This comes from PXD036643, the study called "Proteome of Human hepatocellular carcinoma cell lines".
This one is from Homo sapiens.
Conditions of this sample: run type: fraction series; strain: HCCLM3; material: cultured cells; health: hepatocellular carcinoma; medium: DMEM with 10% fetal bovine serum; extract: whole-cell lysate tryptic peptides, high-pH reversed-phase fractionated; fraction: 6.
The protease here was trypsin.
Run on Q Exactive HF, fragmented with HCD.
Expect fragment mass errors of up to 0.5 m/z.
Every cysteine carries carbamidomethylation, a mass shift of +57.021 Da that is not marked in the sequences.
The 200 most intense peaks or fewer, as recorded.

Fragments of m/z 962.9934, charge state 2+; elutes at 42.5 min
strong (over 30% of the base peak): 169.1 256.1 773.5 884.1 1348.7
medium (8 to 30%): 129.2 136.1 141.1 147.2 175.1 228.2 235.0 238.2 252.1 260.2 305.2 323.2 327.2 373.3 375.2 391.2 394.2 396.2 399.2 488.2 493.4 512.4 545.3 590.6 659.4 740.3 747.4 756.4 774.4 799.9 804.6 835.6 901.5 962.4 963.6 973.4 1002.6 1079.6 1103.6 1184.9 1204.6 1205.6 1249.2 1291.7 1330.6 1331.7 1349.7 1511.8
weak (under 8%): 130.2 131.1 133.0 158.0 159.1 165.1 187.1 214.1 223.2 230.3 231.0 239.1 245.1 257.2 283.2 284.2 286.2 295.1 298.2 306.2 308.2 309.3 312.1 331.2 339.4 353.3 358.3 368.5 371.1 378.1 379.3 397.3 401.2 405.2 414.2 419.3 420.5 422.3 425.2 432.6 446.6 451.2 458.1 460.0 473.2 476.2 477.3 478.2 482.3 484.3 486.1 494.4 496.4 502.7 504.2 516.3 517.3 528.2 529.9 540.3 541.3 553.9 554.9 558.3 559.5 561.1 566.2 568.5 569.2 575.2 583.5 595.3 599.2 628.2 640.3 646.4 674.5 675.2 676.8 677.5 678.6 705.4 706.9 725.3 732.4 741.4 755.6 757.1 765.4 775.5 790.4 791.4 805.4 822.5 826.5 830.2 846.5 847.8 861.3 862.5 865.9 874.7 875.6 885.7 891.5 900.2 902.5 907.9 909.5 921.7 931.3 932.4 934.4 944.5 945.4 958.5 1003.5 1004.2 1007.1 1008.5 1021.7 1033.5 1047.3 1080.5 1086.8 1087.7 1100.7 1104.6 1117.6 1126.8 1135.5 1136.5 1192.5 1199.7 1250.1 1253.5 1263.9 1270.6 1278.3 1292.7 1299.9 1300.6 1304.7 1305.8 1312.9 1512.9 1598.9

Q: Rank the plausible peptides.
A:
- SAPASYGSTTTKPMGLLSR, 0.99

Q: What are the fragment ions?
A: 773.5 [y7], 1348.7 [y13], 256.1 [b3], 884.1 [y17^2], 901.5 [y8], 1103.6 [y10], 238.2 [b3-H2O], 1002.6 [y9], 1204.6 [y11], 774.4 [y7 13C], 799.9 [y15^2], 1291.7 [y12], 1349.7 [y13 13C], 375.2 [y3], 1511.8 [y14], 1205.6 [y11 13C], 175.1 [y1], 136.1 [imm. Y], 488.2 [y4], 141.1 [b2-H2O], 835.6 [y16^2], 545.3 [y5], 756.4 [y7-NH3 or y14^2], 659.4 [y6-NH3], 327.2 [b4], 228.2 [a3], 396.2 [b5-H2O], 902.5 [y8 13C], 1598.9 [y15], 1512.9 [y14 13C], 1292.7 [y12 13C], 1135.5 [b12-NH3], 414.2 [b5], 1104.6 [y10 13C], 159.1 [b2], 158.0 [y1-NH3], 245.1 [y2-NH3], 1003.5 [y9 13C]

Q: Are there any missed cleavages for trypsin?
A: No, none.

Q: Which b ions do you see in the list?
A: b2, b3, b4 and b5.

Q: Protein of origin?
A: Sec1 family domain-containing protein 1 (SCFD1, Q8WVM8), residues 504 to 522.

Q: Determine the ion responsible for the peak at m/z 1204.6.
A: Ion y11 is the peak at m/z 1204.6: the last 11 residues (TTTKPMGLLSR), charge 1+.